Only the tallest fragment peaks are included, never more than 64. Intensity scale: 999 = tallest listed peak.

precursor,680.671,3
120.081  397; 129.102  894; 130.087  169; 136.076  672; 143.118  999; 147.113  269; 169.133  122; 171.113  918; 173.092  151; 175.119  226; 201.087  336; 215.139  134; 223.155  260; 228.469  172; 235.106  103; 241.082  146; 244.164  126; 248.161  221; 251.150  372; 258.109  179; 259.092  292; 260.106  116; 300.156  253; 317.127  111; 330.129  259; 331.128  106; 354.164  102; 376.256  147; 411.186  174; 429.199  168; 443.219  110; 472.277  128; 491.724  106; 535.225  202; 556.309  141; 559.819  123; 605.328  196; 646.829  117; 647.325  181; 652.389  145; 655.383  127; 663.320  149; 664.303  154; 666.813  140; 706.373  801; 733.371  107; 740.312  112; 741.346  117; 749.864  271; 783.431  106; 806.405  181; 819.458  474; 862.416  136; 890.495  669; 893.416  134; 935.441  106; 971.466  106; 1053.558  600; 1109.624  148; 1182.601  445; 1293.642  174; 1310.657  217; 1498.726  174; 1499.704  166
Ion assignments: 129.102 is y1-H2O; 130.087 is y1-NH3; 136.076 is Y immonium; 143.118 is a2; 147.113 is y1; 171.113 is b2; 173.092 is internal AE-CO; 201.087 is internal AE; 215.139 is internal IT; 235.106 is internal YA; 241.082 is internal EE-H2O; 248.161 is y2; 258.109 is internal QE; 259.092 is internal EE; 260.106 is internal MQ; 300.156 is b3; 317.127 is internal GMQ; 330.129 is internal AEE; 376.256 is y3; 411.186 is b4-H2O; 429.199 is b4; 605.328 is y5; 646.829 is y11-H2O^2; 647.325 is y11-NH3^2; 706.373 is y6; 741.346 is y13-NH3^2; 749.864 is y13^2; 806.405 is y14^2; 819.458 is y7; 862.416 is y15-NH3^2; 890.495 is y8; 935.441 is y16^2; 1053.558 is y9; 1182.601 is y10; 1293.642 is y11-NH3; 1310.657 is y11; 1498.726 is y13
Top candidate: VAEELGMQEYAITNDKTK
ID confidence: 0.99
Other candidates: none close
Modified residues: none; Calculated monoisotopic mass: 2038.9881 Da; Backbone bonds with an ion: 14 of 17; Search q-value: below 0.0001; Protein match: Ribonuclease 3 (DROSHA, Q9NRR4); Protein positions: 1190-1207; Taxon: Homo sapiens; Order not shown by the fragments: V1-A2, G6-M7, N14-D15

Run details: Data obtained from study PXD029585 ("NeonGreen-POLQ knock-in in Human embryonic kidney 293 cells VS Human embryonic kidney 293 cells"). The sample was prepared from Homo sapiens. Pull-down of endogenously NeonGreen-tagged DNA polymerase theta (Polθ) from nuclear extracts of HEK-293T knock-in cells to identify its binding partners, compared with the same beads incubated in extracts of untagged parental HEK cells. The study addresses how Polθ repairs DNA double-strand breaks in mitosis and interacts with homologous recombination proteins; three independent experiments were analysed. Sample details: strain: HEK-293T; material: nuclear extract; extract: mNeonGreen-Trap immunoprecipitation. Proteolytic enzyme: trypsin. The instrument was Orbitrap Exploris 480, and the fragmentation method was HCD.